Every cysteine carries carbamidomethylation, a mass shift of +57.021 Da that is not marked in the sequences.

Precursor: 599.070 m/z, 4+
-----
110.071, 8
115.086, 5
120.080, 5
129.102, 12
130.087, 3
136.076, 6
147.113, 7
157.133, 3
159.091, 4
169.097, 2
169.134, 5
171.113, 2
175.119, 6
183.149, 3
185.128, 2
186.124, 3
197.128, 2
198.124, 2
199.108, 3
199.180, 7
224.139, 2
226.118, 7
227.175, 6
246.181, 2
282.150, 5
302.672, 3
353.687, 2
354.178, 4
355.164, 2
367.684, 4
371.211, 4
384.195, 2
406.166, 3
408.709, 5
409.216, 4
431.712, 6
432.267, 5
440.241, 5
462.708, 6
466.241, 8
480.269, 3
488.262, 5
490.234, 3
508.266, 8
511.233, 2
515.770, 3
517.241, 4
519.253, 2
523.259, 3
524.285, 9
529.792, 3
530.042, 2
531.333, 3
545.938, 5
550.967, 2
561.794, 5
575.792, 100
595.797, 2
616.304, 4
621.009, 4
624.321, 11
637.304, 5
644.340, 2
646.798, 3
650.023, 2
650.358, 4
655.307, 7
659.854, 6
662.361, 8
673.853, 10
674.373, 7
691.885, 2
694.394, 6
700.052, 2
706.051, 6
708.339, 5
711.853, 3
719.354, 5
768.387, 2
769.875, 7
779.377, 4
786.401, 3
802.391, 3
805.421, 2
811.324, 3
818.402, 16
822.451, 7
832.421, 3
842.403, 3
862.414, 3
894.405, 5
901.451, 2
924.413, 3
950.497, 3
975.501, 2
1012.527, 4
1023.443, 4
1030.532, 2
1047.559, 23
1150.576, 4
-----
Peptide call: LLLHCEGRGNPVPQQYVWVK (99%)
Modified residues: only the fixed ones; Chemical formula: C109H169N31O28S; Share of listed intensity explained: 51%; Source protein: Cell adhesion molecule 3 (Cadm3, Q99N28); Taxon: Mus musculus; Residues whose order the peaks leave open: L3-N10, V17-W18
Ions assigned:
147.11  y1
246.18  y2
531.33  y4
694.39  y5
822.45  y6
950.50  y7
1047.56  y8
524.29  y8++
227.18  b2
1150.58  b10
575.79  b10++
384.20  b10+++
624.32  b11++
673.85  b12++
786.40  b14++
129.10  y1-H2O
130.09  y1-NH3
805.42  y6-NH3
1030.53  y8-NH3
515.77  y8-NH3++
199.18  a2
169.13  int PV-CO
197.13  int PV
198.12  int PQ-CO
226.12  int PQ
354.18  int PQQ
517.24  int PQQY
519.25  int QQYV
616.30  int PQQYV
802.39  int PQQYVW
110.07  immonium H
136.08  immonium Y
159.09  immonium W

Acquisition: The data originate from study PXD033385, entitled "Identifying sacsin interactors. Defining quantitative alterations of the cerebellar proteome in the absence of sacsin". Species listed for the study: Homo sapiens and Mus musculus. Experimental condition: strain: C57BL/6; material: cerebellum; genotype: wild type; extract: whole tissue lysate (8 M urea); method: Orbitrap Exploris 480. Protease: trypsin. MS/MS fragmentation: HCD.